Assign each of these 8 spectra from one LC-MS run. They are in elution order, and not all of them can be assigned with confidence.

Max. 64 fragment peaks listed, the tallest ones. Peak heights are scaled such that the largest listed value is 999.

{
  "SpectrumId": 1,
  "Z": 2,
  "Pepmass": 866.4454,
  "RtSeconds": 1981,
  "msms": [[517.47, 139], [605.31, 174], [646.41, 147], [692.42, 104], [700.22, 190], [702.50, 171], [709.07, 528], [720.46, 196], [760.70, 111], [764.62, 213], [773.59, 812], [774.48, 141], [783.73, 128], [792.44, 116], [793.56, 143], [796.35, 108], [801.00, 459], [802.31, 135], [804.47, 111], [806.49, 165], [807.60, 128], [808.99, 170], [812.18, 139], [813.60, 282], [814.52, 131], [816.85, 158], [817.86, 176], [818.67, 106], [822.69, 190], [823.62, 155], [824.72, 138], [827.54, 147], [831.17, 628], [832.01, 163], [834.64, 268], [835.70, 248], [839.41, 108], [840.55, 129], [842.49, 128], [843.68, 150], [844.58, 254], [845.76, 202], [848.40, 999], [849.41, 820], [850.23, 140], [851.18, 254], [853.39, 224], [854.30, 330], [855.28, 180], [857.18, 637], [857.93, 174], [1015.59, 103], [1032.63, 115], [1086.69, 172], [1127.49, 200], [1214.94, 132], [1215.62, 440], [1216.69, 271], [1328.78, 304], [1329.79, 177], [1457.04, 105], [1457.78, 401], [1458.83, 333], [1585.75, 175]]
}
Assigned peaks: 517.47 is y4 | 646.41 is y5 +E | 1032.63 is y9 | 709.07 is y12^2 +IRD | 773.59 is y13^2 +E | 831.17 is y14^2 +N(+0.98) | 813.60 is b7 | 1015.59 is b9 +TT | 1086.69 is b10 +A | 1215.62 is b11 +E | 1328.78 is b12 +I | 1457.78 is b13 +E | 1585.75 is b14 +Q | 796.35 is b7-NH3 | 857.18 is parent-H2O^2 | 814.52 is b7 iso1 | 1216.69 is b11 iso1 | 1329.79 is b12 iso1 | 1458.83 is b13 iso1
Rank 1: AN(+0.98)EIRDLTTAEIEQK
Posterior probability: 95%
Molecular formula: C72H122N20O29 | Share of listed intensity explained: 39% | Protein: Large ribosomal subunit protein uL29 (rpmC, P12873)

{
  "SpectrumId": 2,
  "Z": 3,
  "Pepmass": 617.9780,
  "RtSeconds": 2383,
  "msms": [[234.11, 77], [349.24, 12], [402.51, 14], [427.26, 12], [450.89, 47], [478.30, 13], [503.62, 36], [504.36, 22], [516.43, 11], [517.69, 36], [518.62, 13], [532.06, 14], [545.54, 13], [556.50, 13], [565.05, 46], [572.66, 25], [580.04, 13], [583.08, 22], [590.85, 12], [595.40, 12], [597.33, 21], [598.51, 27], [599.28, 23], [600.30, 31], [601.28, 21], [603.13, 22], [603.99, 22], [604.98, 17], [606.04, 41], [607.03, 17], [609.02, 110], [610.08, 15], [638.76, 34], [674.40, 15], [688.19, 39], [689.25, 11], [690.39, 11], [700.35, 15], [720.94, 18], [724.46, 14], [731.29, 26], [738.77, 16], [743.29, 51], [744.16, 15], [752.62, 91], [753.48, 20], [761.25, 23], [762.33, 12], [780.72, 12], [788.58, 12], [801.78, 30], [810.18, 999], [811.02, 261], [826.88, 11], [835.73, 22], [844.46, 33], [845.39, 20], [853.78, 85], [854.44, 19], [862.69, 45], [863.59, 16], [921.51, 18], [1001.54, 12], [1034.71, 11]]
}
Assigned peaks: 234.11 is y2 +SK | 835.73 is y14^2 | 450.89 is b7^2 | 565.05 is b9^2 +VE | 688.19 is b11^2 +FV | 752.62 is b12^2 +E | 810.18 is b13^2 +D | 853.78 is b14^2 +S | 844.46 is b14-H2O^2
Rank 1: (+26.02)-REGFIRDVEFVEDSK
Posterior probability: 70%

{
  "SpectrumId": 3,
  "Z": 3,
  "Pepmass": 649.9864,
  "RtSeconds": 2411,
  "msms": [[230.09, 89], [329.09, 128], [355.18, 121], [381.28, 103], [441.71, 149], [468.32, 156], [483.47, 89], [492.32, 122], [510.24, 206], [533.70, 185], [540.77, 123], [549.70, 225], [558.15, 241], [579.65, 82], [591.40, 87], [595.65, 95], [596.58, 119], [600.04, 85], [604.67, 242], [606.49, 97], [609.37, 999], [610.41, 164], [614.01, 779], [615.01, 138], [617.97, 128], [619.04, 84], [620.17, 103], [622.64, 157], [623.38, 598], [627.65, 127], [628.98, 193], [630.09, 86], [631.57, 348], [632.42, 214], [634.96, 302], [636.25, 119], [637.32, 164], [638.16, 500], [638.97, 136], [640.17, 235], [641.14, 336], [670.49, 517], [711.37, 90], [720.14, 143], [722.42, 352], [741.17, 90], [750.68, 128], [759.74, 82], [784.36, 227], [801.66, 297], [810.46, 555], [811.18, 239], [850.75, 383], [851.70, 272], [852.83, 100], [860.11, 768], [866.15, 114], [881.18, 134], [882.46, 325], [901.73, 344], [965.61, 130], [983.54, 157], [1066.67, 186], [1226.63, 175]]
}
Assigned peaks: 381.28 is y3 +YAK | 510.24 is y4 +E | 609.37 is y5 +V | 722.42 is y6 +I | 965.61 is y8 +DQ | 1066.67 is y9 +T | 533.70 is y9^2 | 810.46 is y13^2 | 860.11 is y14^2 +V | 230.09 is b2 +(+57.02)-GD | 329.09 is b3 +V | 882.46 is b7 | 441.71 is b7^2 | 983.54 is b8 +T | 549.70 is b9^2 +D | 1226.63 is b10 +Q | 614.01 is b10^2 | 670.49 is b11^2 +I | 784.36 is b13^2 +VE | 866.15 is b14^2 +Y | 901.73 is b15^2 +A | 483.47 is y8^2 or b8-H2O^2 | 492.32 is b4 or b8^2 | 540.77 is b9-H2O^2 or y13^3 | 720.14 is b12^2 or y12-H2O^2 | 610.41 is y5 iso1
Rank 1: (+57.02)-GDVYRYATDQIVEYAK
Posterior probability: 55%
Other possibilities: GD(+57.02)VYRYATDQIVEYAK 20%
The peaks do not settle the modification site.

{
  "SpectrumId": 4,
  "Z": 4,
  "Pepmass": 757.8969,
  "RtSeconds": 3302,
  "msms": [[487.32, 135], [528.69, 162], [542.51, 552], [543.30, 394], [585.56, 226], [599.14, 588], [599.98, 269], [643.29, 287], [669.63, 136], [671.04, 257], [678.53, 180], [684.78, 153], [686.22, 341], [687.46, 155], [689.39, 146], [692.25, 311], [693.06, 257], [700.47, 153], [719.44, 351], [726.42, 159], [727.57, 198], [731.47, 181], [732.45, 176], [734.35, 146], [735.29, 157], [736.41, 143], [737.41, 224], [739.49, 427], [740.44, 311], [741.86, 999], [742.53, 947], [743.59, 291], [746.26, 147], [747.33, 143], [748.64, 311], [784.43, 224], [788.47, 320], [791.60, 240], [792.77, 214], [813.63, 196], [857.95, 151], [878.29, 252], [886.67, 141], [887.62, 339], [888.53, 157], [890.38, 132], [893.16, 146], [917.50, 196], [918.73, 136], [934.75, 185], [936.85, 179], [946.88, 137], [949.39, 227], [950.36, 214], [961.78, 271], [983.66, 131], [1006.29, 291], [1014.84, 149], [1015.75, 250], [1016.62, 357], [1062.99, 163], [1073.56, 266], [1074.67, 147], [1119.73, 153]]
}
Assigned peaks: 643.29 is y5 | 934.75 is y16^2 | 671.04 is b5
Rank 1: (+27.99)-MRPEEITEM(+15.99)IEQLRTGAINELRVQK
Posterior probability: 60%
Other possibilities: (+27.99)-M(+15.99)RPEEITEMIEQLRTGAINELRVQK 15%
The peaks do not settle the modification site.

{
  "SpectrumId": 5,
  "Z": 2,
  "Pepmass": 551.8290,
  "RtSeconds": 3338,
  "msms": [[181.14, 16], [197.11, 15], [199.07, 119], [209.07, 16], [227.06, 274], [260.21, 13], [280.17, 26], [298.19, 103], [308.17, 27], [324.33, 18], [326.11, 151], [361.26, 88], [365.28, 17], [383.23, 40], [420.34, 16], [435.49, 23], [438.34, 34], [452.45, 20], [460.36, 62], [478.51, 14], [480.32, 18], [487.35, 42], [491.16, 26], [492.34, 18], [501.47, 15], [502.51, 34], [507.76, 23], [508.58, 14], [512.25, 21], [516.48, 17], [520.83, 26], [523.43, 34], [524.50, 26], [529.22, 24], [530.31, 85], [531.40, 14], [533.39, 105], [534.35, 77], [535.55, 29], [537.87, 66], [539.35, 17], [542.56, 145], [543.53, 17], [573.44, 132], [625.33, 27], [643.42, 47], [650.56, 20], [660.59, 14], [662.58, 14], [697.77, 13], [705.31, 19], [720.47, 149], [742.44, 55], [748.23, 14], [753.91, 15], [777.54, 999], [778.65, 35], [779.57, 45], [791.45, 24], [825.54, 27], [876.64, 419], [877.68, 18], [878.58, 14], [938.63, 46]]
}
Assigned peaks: 361.26 is y3 +TIK | 460.36 is y4 +V | 573.44 is y5 +L | 720.47 is y6 +F | 777.54 is y7 +G | 876.64 is y8 +V | 227.06 is b2 +(+26.02)-EA | 326.11 is b3 +V | 383.23 is b4 +G | 530.31 is b5 +F | 643.42 is b6 +L | 742.44 is b7 +V | 308.17 is b3-H2O | 512.25 is b5-H2O | 625.33 is b6-H2O | 825.54 is b8-H2O | 938.63 is b9-H2O | 199.07 is a2 | 298.19 is a3 | 531.40 is b5 iso1 | 778.65 is y7 iso1 | 877.68 is y8 iso1
Rank 1: (+26.02)-EAVGFLVTIK
Posterior probability: 70%

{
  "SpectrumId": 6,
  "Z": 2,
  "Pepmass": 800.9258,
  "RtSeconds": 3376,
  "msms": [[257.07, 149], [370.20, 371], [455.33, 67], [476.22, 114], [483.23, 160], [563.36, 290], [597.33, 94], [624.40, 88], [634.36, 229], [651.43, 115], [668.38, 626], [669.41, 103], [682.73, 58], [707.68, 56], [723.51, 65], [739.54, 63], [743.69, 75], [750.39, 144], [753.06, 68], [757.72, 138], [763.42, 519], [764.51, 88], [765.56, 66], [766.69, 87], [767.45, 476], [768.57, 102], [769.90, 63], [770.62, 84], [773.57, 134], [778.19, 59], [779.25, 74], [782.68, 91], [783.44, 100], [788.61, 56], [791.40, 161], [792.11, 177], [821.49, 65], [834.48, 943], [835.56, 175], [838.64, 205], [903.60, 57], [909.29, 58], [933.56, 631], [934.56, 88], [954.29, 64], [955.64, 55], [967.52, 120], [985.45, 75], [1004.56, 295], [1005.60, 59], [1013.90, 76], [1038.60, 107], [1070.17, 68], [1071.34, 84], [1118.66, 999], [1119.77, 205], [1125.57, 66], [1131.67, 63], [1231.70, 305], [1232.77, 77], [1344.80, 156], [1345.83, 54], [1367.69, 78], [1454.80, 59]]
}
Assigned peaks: 476.22 is y4 | 563.36 is y5 +S | 634.36 is y6 +A | 763.42 is y7 +E | 834.48 is y8 +A | 933.56 is y9 +V | 1004.56 is y10 +A | 1118.66 is y11 +N | 1231.70 is y12 +I | 1344.80 is y13 +L | 257.07 is b2 +(+26.02)-TE | 370.20 is b3 +L | 483.23 is b4 +I | 597.33 is b5 +N | 668.38 is b6 +A | 767.45 is b7 +V | 838.64 is b8 +A | 967.52 is b9 +E | 1038.60 is b10 +A | 1125.57 is b11 +S | 1367.69 is b13 +EL | 1454.80 is b14 +S | 651.43 is b6-NH3 | 750.39 is b7-NH3 | 821.49 is b8-NH3 | 455.33 is a4 | 739.54 is a7 | 792.11 is parent-H2O^2 | 669.41 is b6 iso1 | 764.51 is y7 iso1 | 768.57 is b7 iso1 | 835.56 is y8 iso1 | 934.56 is y9 iso1 | 1005.60 is y10 iso1 | 1119.77 is y11 iso1 | 1232.77 is y12 iso1 | 1345.83 is y13 iso1
Rank 1: (+26.02)-TELINAVAEASELSK
Posterior probability: 90%
Share of listed intensity explained: 80% | Protein: DNA-binding protein HU 1 (hbs, P08821)

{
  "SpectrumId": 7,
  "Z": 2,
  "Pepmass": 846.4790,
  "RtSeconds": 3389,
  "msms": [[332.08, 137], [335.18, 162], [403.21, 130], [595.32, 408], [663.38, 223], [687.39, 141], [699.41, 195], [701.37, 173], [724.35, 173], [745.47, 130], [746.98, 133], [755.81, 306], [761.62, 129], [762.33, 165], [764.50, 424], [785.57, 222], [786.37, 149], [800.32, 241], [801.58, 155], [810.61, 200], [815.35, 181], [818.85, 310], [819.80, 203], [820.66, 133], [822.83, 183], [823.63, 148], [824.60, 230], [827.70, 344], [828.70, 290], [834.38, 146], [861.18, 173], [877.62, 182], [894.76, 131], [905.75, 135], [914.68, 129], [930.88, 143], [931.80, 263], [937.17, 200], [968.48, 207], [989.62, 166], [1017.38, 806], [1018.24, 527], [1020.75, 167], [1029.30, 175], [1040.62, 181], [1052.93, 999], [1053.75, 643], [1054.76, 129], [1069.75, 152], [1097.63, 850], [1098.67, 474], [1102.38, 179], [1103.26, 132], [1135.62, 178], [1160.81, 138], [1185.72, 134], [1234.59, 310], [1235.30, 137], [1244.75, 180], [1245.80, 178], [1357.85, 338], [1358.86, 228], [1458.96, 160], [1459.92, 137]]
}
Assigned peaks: none
Rank 1: unidentified

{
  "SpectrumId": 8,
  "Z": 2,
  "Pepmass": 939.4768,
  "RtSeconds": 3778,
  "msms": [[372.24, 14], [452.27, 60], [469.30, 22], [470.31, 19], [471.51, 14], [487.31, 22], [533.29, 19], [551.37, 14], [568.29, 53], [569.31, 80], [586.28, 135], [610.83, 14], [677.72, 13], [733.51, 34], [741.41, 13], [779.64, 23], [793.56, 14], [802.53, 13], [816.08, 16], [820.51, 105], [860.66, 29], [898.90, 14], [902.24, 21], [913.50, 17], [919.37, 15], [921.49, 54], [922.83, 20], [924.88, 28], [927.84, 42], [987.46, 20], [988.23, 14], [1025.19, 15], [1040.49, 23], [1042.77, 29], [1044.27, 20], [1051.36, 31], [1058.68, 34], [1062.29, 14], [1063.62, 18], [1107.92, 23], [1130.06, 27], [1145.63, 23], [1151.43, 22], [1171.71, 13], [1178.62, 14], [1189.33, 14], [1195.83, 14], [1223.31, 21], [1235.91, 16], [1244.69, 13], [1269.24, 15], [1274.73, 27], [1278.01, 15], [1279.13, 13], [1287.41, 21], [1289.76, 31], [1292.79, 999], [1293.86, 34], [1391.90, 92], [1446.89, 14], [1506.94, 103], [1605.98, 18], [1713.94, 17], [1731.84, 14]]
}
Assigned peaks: 733.51 is y7 | 820.51 is y8 +S | 1292.79 is y12 | 1391.90 is y13 +V | 1506.94 is y14 +D | 860.66 is y16^2 +NV | 487.31 is b5 | 586.28 is b6 +V | 1058.68 is b10 | 1145.63 is b11 +S | 1274.73 is y12-H2O | 469.30 is b5-H2O | 568.29 is b6-H2O | 569.31 is b6-NH3 | 1040.49 is b10-H2O | 1713.94 is b17-H2O | 1293.86 is y12 iso1
Rank 1: SANVDVPDFLSSLTGDIK
Posterior probability: 99%
Molecular formula: C82H132N20O30 | Share of listed intensity explained: 66% | Protein: Glutamyl-tRNA(Gln) amidotransferase subunit A (gatA, O06491)

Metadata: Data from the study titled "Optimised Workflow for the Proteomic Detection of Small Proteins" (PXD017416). This one is from Bacillus subtilis subsp. subtilis str. 168. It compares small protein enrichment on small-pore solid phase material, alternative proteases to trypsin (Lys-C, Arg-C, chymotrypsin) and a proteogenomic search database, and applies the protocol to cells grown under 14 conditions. The sample: strain: 168 trp+; material: cells (intracellular proteins); extract: Lys-C digest; method: LTQ Orbitrap Elite, CID. The proteins were cleaved with trypsin. These are CID spectra. Fragments were measured at unit resolution, so match them within 0.5 m/z.